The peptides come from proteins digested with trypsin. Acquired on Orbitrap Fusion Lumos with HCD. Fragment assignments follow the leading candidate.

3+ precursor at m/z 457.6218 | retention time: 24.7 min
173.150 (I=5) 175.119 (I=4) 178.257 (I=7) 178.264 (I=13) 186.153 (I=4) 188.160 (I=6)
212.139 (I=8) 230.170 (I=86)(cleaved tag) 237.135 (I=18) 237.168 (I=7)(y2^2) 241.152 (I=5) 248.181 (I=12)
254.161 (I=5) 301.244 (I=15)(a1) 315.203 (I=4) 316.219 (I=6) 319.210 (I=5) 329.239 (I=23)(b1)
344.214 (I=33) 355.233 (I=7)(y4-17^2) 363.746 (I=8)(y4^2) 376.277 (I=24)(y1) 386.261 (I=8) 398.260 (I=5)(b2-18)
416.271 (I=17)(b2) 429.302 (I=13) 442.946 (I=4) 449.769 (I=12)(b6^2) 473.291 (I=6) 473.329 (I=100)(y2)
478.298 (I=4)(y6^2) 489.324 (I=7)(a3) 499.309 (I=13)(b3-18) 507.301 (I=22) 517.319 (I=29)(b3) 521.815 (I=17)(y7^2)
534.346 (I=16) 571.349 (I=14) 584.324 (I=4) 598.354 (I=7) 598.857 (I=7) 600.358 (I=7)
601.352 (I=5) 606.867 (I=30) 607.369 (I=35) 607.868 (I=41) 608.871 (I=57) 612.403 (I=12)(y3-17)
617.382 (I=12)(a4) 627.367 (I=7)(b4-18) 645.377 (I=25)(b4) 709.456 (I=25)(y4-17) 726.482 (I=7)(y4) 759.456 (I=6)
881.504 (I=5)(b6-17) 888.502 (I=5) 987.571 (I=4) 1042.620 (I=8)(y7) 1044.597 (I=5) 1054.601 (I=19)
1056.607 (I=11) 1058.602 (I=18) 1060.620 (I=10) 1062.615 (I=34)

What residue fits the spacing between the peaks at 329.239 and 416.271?
The spacing of 87.032 matches serine (S), whose residue mass is 87.032.

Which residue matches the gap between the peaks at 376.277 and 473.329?
Gap of 97.052 observed, consistent with residue mass 97.053 for proline (P).

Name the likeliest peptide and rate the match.
(tmt)-VSTQPRPK(tmt) (confidence 99%)

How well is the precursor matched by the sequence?
Theoretical m/z 457.6222; mass error -0.8 ppm.

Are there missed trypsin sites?
No, none.